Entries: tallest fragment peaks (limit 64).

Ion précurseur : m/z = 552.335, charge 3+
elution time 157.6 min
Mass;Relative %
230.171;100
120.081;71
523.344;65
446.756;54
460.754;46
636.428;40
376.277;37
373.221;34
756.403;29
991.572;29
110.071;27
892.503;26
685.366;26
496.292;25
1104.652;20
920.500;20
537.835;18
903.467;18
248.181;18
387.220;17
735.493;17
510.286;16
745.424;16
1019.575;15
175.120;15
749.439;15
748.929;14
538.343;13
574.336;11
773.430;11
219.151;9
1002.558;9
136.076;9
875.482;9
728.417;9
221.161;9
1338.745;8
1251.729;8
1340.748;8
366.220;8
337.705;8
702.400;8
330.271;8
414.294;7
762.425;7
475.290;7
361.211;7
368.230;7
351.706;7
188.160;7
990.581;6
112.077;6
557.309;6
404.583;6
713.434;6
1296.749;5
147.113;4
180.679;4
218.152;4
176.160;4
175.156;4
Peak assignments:
ion	m/z
y1 +K[TMT6plex]	376.277
y2 +F	523.344
y3 +I	636.428
y4 +V	735.493
b1 +[TMT6plex]-M	361.211
b3 +RG	574.336
b4 +Q	702.400
b4 2+	351.706
b5 +A	773.430
b5 2+	387.220
b6 +F	920.500
b6 2+	460.754
b7 +V	1019.575
b7 2+	510.286
b3-NH3	557.309
b4-NH3	685.366
b5-NH3	756.403
b6-NH3	903.467
b7-NH3	1002.558
a6	892.503
a7	991.572
imm F	120.081
whole tag	230.171
Plausible peptides: {"[TMT6plex]-MRGQAFVIFK[TMT6plex]": "secure"}
Share of listed intensity explained: 59%
Bonds covered: 8 of 9
Order taken from the database: R2-G3

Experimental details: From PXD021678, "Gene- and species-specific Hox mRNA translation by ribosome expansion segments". Species sampled: Mus musculus. Sample details: strain: C3H/10T1/2; material: cell lysate; extract: 4xS1m aptamer RNA pulldown, RNase A eluate. Protease used: trypsin. Precursors were fragmented using HCD; instrument: LTQ Orbitrap Elite.